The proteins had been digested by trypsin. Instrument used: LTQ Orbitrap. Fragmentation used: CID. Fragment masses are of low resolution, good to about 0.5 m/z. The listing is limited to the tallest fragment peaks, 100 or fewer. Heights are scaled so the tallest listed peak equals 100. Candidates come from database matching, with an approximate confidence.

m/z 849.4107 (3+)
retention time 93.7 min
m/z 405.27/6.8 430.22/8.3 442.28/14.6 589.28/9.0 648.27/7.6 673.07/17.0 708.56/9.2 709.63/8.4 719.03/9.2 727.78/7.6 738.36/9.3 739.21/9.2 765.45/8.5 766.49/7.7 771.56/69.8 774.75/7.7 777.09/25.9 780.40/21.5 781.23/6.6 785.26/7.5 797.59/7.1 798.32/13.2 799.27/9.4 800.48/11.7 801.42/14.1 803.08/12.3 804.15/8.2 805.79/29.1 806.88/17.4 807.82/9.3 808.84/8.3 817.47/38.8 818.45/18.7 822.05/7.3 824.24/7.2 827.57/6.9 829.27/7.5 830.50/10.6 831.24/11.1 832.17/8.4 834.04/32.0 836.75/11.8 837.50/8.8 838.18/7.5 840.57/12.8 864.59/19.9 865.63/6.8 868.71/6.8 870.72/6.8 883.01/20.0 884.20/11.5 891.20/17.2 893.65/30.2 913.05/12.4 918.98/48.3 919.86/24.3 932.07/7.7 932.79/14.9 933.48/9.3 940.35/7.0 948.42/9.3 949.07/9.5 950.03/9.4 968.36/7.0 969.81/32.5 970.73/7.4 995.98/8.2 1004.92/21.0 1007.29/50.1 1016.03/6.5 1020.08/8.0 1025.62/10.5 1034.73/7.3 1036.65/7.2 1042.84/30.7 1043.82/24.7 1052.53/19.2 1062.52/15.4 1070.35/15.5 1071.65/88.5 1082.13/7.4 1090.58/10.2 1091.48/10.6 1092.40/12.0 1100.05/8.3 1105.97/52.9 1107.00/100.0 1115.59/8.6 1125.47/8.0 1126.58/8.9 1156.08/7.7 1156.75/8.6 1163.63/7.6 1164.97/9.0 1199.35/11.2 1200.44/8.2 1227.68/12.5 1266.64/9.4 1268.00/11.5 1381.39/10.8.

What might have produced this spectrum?
SFVAGADIGEM[Oxidation]SSLTQAEGEAFGKK (high, 99%)

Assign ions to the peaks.
893.65 -> y_17^2 | 1007.29 -> y_19^2 | 1042.84 -> y_20^2 | 1071.65 -> y_21^2 | 1107.00 -> y_22^2 | 1156.75 -> y_23^2 | 771.56 -> y_23^3 | 405.27 -> b_4 | 648.27 -> b_7 | 805.79 -> b_16^2 | 1025.62 -> b_21-H2O^2 | 800.48 -> y_15^2 or b_9-H2O